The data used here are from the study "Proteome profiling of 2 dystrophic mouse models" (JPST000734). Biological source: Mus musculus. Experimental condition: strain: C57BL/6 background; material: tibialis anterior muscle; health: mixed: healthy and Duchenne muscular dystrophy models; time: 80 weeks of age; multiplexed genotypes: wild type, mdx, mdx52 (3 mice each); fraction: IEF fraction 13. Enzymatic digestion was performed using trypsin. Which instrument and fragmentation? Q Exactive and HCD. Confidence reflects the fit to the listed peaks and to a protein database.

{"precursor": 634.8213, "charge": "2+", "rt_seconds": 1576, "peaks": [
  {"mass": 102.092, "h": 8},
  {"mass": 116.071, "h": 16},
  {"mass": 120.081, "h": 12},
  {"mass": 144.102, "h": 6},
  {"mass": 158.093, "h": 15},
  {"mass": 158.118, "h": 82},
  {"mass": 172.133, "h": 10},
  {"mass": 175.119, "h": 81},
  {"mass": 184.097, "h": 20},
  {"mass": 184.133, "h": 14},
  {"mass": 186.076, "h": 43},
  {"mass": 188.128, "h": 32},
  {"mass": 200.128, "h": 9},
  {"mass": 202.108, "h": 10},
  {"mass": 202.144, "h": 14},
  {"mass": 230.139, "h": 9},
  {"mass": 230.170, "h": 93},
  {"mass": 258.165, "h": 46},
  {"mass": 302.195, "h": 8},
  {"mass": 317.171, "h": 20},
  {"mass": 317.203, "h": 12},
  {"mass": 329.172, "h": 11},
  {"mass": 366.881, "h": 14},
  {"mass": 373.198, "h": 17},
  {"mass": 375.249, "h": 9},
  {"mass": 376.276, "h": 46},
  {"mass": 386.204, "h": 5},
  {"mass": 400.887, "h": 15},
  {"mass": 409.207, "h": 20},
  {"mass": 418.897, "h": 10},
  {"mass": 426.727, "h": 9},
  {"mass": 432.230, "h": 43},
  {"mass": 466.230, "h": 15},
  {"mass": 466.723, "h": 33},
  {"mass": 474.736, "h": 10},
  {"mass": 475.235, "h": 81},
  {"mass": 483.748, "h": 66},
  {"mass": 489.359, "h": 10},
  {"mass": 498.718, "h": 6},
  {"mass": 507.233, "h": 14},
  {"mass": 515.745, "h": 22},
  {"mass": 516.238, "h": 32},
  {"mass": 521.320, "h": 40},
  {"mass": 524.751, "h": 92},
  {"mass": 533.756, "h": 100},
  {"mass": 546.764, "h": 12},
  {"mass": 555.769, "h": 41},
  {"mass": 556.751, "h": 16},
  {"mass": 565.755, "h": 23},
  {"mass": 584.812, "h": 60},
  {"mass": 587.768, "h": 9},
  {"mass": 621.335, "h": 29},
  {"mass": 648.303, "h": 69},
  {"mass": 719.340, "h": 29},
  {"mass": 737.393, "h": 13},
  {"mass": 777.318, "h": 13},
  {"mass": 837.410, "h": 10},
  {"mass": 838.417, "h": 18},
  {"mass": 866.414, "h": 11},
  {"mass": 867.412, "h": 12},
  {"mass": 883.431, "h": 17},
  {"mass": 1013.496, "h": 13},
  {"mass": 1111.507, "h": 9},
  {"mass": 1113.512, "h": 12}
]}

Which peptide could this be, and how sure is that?
[+229.1629]-SDTDAFK[+100.0160]R
Chance of being right: 0.90

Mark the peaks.
230.170 = tag ion | 175.119 = y1 | 648.303 = b4 | 432.230 = b2 | 719.340 = b5 | 621.335 = y4 | 838.417 = a6 | 158.093 = y1-NH3 | 120.081 = immonium F | 317.203 = b1 | 866.414 = b6 | 837.410 = y6 | 386.204 = y2-NH3

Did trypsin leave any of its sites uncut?
There are none.

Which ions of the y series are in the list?
y1, y4 and y6.